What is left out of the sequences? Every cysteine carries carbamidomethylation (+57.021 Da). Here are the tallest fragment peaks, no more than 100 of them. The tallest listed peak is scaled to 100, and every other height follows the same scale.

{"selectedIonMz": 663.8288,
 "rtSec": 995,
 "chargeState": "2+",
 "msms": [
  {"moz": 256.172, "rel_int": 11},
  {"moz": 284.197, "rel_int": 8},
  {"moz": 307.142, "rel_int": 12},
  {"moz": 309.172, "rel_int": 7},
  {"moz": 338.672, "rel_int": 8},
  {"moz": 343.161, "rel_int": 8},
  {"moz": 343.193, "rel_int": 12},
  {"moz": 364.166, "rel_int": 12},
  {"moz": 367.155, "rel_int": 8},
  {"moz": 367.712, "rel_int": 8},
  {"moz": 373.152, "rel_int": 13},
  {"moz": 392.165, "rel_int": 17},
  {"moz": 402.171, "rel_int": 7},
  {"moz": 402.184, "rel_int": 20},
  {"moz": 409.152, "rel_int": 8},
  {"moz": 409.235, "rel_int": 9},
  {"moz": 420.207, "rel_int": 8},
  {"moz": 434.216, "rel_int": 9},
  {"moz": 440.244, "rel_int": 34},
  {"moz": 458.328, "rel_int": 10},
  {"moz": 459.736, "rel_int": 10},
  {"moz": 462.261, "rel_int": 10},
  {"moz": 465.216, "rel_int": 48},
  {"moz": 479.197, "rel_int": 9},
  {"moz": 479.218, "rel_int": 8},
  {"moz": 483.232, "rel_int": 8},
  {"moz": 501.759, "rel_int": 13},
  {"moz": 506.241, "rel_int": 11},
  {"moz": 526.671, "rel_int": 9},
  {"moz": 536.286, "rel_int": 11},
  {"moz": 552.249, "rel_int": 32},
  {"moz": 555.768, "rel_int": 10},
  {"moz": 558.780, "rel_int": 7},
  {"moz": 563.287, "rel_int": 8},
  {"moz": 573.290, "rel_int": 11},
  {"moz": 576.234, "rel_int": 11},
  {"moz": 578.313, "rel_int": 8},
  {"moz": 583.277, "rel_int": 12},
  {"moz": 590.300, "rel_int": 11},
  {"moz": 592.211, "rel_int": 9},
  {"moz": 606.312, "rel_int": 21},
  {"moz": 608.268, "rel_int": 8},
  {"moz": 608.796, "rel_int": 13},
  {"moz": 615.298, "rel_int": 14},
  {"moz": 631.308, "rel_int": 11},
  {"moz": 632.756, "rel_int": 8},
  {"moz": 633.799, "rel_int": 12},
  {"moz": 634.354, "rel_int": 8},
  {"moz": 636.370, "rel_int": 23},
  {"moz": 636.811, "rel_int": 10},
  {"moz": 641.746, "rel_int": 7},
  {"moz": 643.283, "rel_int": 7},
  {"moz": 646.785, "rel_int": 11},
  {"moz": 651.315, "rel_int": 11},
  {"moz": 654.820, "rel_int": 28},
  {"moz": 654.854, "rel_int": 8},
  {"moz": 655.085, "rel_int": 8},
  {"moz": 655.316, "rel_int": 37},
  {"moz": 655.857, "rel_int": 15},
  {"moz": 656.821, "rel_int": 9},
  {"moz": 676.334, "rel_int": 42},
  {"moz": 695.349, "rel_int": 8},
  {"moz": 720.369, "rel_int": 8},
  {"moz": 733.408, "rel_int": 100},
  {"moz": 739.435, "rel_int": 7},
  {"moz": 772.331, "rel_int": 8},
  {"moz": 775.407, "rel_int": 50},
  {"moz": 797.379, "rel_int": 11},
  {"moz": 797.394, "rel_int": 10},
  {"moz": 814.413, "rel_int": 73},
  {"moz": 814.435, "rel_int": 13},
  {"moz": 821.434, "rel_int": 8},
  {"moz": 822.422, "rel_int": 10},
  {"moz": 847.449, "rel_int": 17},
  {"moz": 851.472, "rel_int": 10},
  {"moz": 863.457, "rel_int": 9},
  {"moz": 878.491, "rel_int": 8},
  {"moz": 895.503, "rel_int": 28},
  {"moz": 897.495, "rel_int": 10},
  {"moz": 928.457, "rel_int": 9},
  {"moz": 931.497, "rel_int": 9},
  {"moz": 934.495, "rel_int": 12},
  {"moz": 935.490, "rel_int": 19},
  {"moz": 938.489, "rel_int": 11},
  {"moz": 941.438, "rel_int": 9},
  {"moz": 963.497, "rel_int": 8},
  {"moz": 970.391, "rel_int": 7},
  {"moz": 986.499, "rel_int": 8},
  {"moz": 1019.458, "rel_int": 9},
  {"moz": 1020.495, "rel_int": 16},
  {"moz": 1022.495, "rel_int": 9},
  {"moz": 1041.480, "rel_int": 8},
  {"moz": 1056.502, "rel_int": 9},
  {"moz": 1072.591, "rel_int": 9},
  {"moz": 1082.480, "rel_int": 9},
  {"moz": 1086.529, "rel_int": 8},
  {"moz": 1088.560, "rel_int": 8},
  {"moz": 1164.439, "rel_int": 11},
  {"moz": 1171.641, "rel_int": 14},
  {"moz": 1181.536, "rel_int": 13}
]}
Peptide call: RAYDVAVSTGCK, probability 98%
Modifications: only the fixed ones; Mass error: +2.5 ppm; Explained intensity: 25%; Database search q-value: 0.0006; Measured neutral mass: 1325.643 Da; Order taken from the database: R1-D4, V5-A6, C11-K12
Identified fragments: 307.142 -> y(2); 338.672 -> b(6)^2; 364.166 -> y(3); 465.216 -> y(4); 501.759 -> b(10)-H2O^2; 506.241 -> b(4); 552.249 -> y(5); 651.315 -> y(6); 654.820 -> precursor-H2O^2; 655.316 -> precursor-NH3^2; 676.334 -> b(6); 775.407 -> b(7); 821.434 -> y(8); 963.497 -> b(9); 1020.495 -> b(10); 1082.480 -> y(10)-NH3

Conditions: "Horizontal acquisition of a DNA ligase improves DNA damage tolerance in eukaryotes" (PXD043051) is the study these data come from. Sample organism: Adineta vaga. Experimental condition: material: whole animal soluble protein extract. Peptides were generated by digestion with trypsin. What were the spectra measured on? timsTOF Pro.